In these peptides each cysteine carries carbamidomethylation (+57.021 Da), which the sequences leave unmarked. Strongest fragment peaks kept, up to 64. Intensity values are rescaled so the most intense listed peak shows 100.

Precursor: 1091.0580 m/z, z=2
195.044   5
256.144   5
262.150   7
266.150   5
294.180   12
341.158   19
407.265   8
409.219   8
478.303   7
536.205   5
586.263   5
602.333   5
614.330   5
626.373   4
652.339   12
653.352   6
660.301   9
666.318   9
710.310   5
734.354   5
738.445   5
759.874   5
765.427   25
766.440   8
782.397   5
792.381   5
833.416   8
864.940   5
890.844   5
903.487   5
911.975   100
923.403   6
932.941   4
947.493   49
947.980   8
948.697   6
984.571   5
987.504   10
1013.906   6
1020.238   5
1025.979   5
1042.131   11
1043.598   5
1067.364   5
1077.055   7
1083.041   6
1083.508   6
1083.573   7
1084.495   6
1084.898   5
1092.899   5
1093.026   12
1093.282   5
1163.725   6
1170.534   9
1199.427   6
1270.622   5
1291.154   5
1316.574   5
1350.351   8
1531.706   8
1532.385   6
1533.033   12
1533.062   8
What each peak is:
* 262.150 = y2
* 266.150 = internal APP
* 294.180 = internal PPV
* 341.158 = b3-18
* 407.265 = internal PPVI
* 409.219 = y3
* 652.339 = b6
* 666.318 = y5
* 765.427 = b7
* 911.975 = y15^2
* 947.493 = y16^2
* 1170.534 = y9
Shortlist:
#1 WTAPPVIFVDEFIQEFSR | 90%
PTMs: none | Monoisotopic mass: 2180.0942 Da | Mass error: +3.3 ppm | Intensity explained: 45% | Cleavages seen: 8 of 17 | Precursor neutral mass: 2180.101 Da

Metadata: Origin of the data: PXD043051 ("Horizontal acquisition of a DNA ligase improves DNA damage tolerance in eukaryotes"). The sample was obtained from Adineta vaga. Sample details: material: whole animal soluble protein extract. Digestion of the proteins employed trypsin. The peptides were measured on timsTOF Pro.